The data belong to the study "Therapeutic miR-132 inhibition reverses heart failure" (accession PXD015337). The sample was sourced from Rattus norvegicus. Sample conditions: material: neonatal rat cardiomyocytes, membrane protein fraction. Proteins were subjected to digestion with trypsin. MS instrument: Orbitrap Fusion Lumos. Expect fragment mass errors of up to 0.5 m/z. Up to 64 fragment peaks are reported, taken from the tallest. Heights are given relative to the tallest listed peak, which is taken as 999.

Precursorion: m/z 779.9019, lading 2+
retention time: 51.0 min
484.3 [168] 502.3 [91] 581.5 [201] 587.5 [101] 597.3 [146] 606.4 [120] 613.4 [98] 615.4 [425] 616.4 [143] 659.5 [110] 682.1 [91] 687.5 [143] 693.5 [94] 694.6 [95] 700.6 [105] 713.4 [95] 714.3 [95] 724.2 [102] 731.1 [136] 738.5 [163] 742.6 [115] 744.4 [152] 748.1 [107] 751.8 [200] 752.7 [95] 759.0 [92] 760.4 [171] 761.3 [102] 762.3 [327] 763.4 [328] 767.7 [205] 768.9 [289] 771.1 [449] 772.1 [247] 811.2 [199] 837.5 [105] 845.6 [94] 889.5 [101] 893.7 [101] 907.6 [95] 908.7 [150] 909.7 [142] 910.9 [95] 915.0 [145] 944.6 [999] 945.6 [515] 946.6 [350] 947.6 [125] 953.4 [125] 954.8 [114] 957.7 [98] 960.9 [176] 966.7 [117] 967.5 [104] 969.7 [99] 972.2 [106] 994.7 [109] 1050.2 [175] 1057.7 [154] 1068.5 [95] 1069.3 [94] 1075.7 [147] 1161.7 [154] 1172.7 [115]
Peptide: TGDLDLPSPASGTSLK
How sure: very likely
Chemical formula: C66H111N17O26
Monoisotopic mass: 1557.7886 Da
Mass error: +0.4 ppm
Cleavages seen: 4 of 15
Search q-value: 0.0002
Precursor neutral mass: 1557.789 Da
Residues the ladder does not order: T1-L4, P7-S8, P9-K16
Peak annotations: b5-H2O (484.3), b5 (502.3), b6-H2O (597.3), b6 (615.4), b6 M+1 (616.4), y8 (760.4), y8 M+1 (761.3), parent-H2O++ (771.1), y10 (944.6), y10 M+1 (945.6), y11 (1057.7), y12 (1172.7)